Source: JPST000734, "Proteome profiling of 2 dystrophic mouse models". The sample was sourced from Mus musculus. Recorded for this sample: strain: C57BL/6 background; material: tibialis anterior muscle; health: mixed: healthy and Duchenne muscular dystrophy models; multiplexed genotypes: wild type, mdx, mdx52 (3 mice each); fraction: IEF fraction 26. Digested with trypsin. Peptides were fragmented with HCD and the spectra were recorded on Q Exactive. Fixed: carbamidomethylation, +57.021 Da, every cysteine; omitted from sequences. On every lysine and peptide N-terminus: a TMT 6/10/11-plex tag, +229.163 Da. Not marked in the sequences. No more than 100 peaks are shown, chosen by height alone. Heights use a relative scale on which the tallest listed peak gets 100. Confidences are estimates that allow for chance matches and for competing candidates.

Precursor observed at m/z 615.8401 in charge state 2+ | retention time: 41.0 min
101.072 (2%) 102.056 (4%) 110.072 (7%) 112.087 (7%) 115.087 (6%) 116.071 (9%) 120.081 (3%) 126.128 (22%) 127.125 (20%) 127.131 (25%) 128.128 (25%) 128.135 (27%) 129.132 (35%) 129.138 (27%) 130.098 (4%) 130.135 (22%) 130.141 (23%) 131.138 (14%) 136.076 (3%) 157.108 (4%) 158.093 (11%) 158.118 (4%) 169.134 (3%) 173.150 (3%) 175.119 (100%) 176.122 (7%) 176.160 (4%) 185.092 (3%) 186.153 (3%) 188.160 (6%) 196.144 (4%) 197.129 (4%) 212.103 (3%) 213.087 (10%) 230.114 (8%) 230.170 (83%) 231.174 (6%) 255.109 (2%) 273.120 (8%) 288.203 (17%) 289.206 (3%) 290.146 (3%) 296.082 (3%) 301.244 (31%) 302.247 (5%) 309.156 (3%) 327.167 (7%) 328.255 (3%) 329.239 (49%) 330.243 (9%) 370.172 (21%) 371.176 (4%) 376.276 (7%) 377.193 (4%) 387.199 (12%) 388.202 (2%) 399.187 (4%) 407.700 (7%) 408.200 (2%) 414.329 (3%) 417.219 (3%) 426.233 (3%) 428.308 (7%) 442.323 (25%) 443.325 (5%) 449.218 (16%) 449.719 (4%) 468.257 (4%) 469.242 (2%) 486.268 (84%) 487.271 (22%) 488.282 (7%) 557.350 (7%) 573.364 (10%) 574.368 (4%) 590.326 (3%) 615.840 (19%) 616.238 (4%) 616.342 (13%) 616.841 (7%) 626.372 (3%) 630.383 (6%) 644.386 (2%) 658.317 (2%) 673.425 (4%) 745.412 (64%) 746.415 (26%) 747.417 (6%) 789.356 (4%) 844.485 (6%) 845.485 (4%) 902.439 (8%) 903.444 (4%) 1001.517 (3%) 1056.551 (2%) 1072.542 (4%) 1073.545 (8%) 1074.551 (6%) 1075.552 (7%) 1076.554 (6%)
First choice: VLMGDVPDR
Estimated confidence: secure, 99%
PTMs: only the fixed ones
Calculated mass: 1229.6641 Da
Precursor mass error: +1.3 ppm
Matched intensity: 80%
Source protein: Family with sequence similarity 98, member C (Fam98c, E9PYD1)
Location: 298-306
Order not fixed by the main ion series: none
Fragment matches: imm(R-17) (112.087); reporter (126.128); reporter (127.125); reporter (127.131); reporter (128.128); reporter (128.135); reporter (129.132); reporter (129.138); reporter (130.135); reporter (130.141); reporter (131.138); y1-18 (157.108); y1-17 (158.093); int VP-28 (169.134); y1 (175.119); y1 13C (176.122); int PD-28 (185.092); int VP (197.129); int PD (213.087); whole tag (230.170); whole tag 13C (231.174); y2-17 (273.120); y2 (290.146); a1 (301.244); a1 13C (302.247); b1 (329.239); b1 13C (330.243); y3-17 (370.172); y3-17 13C (371.176); y3 (387.199); y3 13C (388.202); a2 (414.329); b2 (442.323); b2 13C (443.325); y4-18 (468.257); y4-17 (469.242); y4 (486.268); y4 13C (487.271); b3 (573.364); b3 13C (574.368); parent(2+) (615.840); parent(2+) 13C (616.342); parent(2+) 13C2 (616.841); b4 (630.383); y6 (658.317); b5 (745.412); b5 13C (746.415); b5 13C2 (747.417); y7 (789.356); b6 (844.485); b6 13C (845.485); y8 (902.439); y8 13C (903.444); b8 (1056.551)